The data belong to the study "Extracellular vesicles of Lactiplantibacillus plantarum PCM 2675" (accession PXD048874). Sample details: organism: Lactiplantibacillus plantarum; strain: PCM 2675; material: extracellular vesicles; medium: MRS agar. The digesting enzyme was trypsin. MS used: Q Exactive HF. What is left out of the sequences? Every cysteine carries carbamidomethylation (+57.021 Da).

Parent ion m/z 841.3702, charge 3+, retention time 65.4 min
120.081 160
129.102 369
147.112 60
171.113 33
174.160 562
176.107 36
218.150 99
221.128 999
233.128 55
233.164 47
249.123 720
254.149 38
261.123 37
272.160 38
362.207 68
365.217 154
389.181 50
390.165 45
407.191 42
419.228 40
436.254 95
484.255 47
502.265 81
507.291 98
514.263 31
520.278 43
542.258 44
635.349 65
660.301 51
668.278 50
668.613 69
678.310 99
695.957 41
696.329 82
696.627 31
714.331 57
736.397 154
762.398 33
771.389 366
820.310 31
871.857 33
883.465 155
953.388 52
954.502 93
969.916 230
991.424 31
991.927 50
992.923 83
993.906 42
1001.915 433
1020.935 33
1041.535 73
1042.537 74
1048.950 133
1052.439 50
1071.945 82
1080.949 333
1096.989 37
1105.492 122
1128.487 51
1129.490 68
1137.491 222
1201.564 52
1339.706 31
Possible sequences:
#1 TFIGTPYEQM[Oxidation]DCSAFTQAAFAK and a sodium ion in place of a proton (+21.982 Da), position not fixed by the fragments - highly likely, 90%
Interpreted peaks: 221.13: a2; 249.12: b2; 1001.92: y17++; 129.10: y1-H2O; 1080.95: y19++; 969.92: y17-CH4SO++; 1137.49: y20++; 120.08: immonium F; 883.47: y8; 736.40: y7; 365.22: y3; 1048.95: y19-CH4SO++; 1105.49: y20-CH4SO++; 218.15: y2; 507.29: y5; 436.25: y4; 954.50: y9; 1071.95: y19-H2O++; 502.27: b5-H2O; 1042.54: y10 iso1; 1041.54: y10; 362.21: b3; 635.35: y6; 147.11: y1; 233.13: internal-PY-CO; 1201.56: y11; 953.39: y16++; 1128.49: y20-H2O++; 1052.44: y18++; 390.17: internal-PYE; 520.28: b5; 407.19: internal-SAFT; 419.23: b4; 254.15: y5++; 272.16: internal-IGT; 261.12: internal-PY; 871.86: y15++; 171.11: internal-IG